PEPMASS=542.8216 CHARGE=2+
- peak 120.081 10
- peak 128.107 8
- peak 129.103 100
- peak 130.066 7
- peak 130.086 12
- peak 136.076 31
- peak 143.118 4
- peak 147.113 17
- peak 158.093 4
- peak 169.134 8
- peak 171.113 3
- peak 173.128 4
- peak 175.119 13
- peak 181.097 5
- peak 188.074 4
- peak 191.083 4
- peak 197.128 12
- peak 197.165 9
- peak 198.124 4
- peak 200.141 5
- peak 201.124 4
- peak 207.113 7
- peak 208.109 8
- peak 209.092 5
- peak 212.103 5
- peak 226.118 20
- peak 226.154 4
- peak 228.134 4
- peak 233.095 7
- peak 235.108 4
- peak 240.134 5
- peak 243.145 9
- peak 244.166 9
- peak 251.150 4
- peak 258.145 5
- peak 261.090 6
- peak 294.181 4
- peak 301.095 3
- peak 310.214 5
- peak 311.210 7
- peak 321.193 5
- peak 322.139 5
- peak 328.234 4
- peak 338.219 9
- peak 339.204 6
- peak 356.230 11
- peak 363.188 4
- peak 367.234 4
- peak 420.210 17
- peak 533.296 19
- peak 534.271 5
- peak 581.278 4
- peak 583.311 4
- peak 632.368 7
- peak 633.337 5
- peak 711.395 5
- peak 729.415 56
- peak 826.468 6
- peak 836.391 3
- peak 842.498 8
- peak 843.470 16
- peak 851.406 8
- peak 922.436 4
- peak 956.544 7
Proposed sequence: KNIPVIGSEK
Certainty: almost certain, 99%
Could also be: none in contention
Elemental formula: C48H85N13O15
Theoretical neutral mass: 1083.6288 Da
Precursor error: -0.1 ppm
Explained intensity: 53%
Measured neutral mass: 1083.629 Da
Residues the ladder does not order: S8-E9
Identified fragments:
- y1, 147.113
- y3, 363.188
- y4, 420.210
- y5, 533.296
- y6, 632.368
- y7, 729.415
- y8, 842.498
- y9, 956.544
- b2, 243.145
- b3, 356.230
- y1-H2O, 129.103
- y1-NH3, 130.086
- y2-H2O, 258.145
- b2-NH3, 226.118
- b3-H2O, 338.219
- b3-NH3, 339.204
- a3, 328.234
- internal-IPV, 310.214
- internal-PVIG, 367.234
- internal-PVIGSE, 583.311

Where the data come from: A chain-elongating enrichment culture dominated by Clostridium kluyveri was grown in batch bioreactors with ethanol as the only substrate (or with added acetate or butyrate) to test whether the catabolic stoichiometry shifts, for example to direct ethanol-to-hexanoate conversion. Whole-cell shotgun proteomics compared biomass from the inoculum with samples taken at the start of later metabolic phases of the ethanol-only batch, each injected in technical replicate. Sample details: organism: Clostridium kluyveri-dominated enrichment culture; material: cell pellet; medium: mineral medium. Peptides were generated by digestion with trypsin. Instrument = Q Exactive; fragmentation = HCD.